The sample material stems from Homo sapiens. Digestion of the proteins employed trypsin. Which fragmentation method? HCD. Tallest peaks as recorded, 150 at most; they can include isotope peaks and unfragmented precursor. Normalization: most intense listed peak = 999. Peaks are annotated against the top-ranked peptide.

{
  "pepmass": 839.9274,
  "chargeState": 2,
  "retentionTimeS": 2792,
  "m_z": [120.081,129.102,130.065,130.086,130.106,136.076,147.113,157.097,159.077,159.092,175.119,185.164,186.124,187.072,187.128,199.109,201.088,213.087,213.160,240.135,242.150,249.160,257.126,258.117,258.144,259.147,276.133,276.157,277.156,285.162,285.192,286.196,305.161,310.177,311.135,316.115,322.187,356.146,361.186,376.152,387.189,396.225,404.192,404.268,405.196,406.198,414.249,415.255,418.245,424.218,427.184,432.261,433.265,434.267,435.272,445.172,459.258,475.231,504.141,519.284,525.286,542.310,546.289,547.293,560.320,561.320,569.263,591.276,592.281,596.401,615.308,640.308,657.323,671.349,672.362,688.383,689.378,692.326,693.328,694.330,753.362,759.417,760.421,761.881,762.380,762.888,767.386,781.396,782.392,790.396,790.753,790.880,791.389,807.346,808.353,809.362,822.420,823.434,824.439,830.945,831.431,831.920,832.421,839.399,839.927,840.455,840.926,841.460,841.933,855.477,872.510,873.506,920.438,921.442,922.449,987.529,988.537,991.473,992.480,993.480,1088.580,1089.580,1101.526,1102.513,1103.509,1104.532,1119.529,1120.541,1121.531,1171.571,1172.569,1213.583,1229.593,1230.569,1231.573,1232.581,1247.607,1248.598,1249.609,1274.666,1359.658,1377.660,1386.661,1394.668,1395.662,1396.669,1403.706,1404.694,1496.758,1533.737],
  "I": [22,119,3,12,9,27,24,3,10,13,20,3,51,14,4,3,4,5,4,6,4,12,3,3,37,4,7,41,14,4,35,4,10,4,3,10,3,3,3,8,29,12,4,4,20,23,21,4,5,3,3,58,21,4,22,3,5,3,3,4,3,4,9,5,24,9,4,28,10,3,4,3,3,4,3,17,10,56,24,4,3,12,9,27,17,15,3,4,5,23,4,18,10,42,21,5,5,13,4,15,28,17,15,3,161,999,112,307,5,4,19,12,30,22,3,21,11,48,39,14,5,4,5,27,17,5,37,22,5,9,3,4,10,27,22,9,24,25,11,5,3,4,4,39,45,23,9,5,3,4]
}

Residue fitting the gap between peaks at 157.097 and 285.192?
The difference is 128.095, which corresponds to lysine (K), residue mass 128.095.

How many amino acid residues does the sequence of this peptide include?
Peptide length = 14 residues.

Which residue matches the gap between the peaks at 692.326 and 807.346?
Gap 115.020: aspartate (D), residue mass 115.027.

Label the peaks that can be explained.
147.113 y1, 276.157 y2, 405.196 y3, 591.276 y4, 692.326 y5, 807.346 y6, 920.438 y7, 991.473 y8, 1119.529 y9, 1247.607 y10, 1394.668 y11, 761.881 y12 2+, 790.396 y13 2+, 157.097 b2, 285.192 b3, 432.261 b4, 560.320 b5, 688.383 b6, 759.417 b7, 872.510 b8, 987.529 b9, 1088.580 b10, 1274.666 b11, 1403.706 b12, 130.086 y1-NH3, 258.144 y2-H2O, 387.189 y3-H2O, 1101.526 y9-H2O, 1102.513 y9-NH3, 1229.593 y10-H2O, 1230.569 y10-NH3, 1377.660 y11-NH3, 753.362 y12-NH3 2+, 781.396 y13-H2O 2+, 414.249 b4-H2O, 542.310 b5-H2O, 671.349 b6-NH3, 855.477 b8-NH3, 1386.661 b12-NH3, 129.102 a2, 404.268 a4, 831.431 p-NH3 2+, 839.927 p 2+, 186.124 GK internal, 257.126 QQ internal, 276.133 FQ internal, 404.192 FQQ internal, 445.172 WEE internal, 475.231 FQQA internal, 120.081 imm(F), 159.092 imm(W), 130.106 a2 iso1, 187.128 GK internal iso1, 259.147 y2-H2O iso1, 286.196 b3 iso1, 415.255 b4-H2O iso1, 433.265 b4 iso1, 434.267 b4 iso2, 561.320 b5 iso1, 592.281 y4 iso1, 693.328 y5 iso1, 694.330 y5 iso2, 760.421 b7 iso1, 762.380 y12 2+ iso1, 762.888 y12 2+ iso2, 808.353 y6 iso1, 809.362 y6 iso2, 873.506 b8 iso1, 921.442 y7 iso1, 922.449 y7 iso2, 988.537 b9 iso1, 992.480 y8 iso1, 993.480 y8 iso2, 1089.580 b10 iso1, 1103.509 y9-NH3 iso1, 1120.541 y9 iso1, 1231.573 y10-NH3 iso1, 1232.581 y10-NH3 iso2, 1395.662 y11 iso1, 1396.669 y11 iso2

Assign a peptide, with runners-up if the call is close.
1. VGKFQQAIDTWEEK (0.99)

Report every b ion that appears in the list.
b2, b3, b4, b5, b6, b7, b8, b9, b10, b11 and b12.

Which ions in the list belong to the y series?
y1, y2, y3, y4, y5, y6, y7, y8, y9, y10, y11, y12 and y13.

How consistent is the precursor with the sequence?
Taking 839.9254 as the calculated m/z, the error equals +2.4 ppm.